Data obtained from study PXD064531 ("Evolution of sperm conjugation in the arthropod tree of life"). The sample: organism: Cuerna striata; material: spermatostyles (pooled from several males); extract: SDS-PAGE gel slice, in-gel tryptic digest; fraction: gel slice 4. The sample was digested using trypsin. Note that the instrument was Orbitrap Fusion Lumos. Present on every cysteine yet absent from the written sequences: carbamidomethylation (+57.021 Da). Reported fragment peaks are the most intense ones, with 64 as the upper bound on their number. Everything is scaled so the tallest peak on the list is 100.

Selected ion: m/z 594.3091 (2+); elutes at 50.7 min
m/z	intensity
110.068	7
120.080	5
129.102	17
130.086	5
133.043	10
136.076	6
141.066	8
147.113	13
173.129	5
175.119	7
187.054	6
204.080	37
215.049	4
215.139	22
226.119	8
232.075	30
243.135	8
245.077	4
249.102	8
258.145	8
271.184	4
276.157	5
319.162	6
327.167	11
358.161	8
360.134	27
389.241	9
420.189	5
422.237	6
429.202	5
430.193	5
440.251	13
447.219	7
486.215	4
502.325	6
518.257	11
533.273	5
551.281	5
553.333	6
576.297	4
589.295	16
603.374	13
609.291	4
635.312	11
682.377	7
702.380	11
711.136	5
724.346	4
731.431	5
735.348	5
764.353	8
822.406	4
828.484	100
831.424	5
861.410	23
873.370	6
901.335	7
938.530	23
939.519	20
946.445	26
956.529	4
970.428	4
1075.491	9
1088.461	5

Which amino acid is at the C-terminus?
K = lysine.

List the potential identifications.
CAQPQTLLEK [confident, 99%]

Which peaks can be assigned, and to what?
y1-H2O+ 129.102
y1-NH3+ 130.086
a1+ 133.043
y1+ 147.113
a2+ 204.080
internal TL 215.139
internal QP 226.119
b2+ 232.075
internal LE 243.135
y2-H2O+ 258.145
y2+ 276.157
internal PQT 327.167
b3+ 360.134
y3+ 389.241
internal PQTL 440.251
y4+ 502.325
internal PQTLL 553.333
y5+ 603.374
internal PQTLLE 682.377
y6+ 731.431
y7+ 828.484
y8-H2O+ 938.530
y8-NH3+ 939.519

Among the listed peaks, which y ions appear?
y1, y2, y3, y4, y5, y6 and y7.